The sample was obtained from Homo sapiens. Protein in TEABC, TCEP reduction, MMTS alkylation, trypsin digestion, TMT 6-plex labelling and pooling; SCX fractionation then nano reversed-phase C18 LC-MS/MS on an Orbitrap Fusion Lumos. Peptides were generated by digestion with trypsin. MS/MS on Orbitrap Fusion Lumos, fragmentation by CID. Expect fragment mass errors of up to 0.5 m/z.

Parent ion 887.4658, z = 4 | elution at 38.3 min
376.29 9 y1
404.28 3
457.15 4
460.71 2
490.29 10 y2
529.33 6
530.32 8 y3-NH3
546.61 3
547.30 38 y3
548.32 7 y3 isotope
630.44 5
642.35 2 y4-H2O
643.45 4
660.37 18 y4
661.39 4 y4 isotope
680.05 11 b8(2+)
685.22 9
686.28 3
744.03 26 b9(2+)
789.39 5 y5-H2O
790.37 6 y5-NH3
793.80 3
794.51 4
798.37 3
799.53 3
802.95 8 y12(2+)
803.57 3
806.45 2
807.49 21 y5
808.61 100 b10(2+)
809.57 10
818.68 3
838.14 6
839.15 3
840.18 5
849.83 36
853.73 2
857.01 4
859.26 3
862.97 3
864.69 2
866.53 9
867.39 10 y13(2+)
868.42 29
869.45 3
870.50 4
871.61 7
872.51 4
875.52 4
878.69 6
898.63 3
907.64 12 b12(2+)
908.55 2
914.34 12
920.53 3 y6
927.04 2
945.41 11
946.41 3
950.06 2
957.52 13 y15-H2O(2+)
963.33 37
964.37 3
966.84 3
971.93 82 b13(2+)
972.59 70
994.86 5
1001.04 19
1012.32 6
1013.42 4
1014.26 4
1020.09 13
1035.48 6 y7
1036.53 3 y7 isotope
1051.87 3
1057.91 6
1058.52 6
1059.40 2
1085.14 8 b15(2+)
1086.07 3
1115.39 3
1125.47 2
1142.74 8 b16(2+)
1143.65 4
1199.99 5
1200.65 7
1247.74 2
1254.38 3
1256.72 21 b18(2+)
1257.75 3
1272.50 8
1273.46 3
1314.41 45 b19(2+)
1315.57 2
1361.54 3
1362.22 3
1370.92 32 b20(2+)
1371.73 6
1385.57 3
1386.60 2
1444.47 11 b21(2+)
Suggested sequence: (+229.16)-DLK(+229.16)IESDVQEPTEPEDDLDIM(+15.99)LGNK(+229.16) (99%)
PTMs: a TMT 6/10/11-plex tag on the N-terminus, a TMT 6/10/11-plex tag on K3, oxidation on M21 and a TMT 6/10/11-plex tag on K25; Theoretical neutral mass: 3545.8267 Da; Matched intensity: 53%; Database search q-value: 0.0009; Observed mass: 3545.834 Da